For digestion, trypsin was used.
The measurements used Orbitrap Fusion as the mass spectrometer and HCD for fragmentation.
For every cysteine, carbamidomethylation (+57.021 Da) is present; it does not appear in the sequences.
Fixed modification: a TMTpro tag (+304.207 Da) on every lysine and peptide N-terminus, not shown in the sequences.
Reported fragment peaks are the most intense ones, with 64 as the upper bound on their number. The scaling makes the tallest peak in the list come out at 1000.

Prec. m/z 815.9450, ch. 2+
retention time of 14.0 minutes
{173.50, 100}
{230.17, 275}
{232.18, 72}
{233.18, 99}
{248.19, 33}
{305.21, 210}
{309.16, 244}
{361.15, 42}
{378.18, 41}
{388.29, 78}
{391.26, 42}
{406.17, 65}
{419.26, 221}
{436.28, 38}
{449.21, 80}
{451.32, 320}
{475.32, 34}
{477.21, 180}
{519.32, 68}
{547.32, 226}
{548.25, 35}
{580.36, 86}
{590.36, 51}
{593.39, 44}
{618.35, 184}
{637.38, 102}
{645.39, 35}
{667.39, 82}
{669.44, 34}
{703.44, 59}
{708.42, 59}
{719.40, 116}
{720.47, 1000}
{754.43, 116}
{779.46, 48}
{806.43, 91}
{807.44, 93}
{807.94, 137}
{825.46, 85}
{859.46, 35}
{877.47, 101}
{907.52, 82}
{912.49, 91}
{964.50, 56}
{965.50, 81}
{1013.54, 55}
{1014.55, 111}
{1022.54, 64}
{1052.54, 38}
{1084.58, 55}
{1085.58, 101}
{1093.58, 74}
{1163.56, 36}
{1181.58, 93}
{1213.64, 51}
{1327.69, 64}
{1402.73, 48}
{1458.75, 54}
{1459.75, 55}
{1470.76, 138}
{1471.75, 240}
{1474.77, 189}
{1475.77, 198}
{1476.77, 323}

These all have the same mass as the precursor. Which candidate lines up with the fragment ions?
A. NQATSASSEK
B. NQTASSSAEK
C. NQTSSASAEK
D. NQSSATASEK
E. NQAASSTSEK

A fits best. How many b and y ions match? 15 for A, 9 for B, 5 for C, 7 for D and 9 for E.

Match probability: 99%
Fragment ions: tag ion = 305.21, a1+ = 391.26, b1+ = 419.26, y1+ = 451.32, a2+ = 519.32, b2+ = 547.32, y2+ = 580.36, a3+ = 590.36, b3+ = 618.35, y3+ = 667.39, b4+ = 719.40, y4+ = 754.43, b5+ = 806.43, p-NH3++ = 807.44, p-NH3++ isotope = 807.94, y5+ = 825.46, b6-H2O+ = 859.46, b6+ = 877.47, y6+ = 912.49, b7+ = 964.50, y7+ = 1013.54, y8+ = 1084.58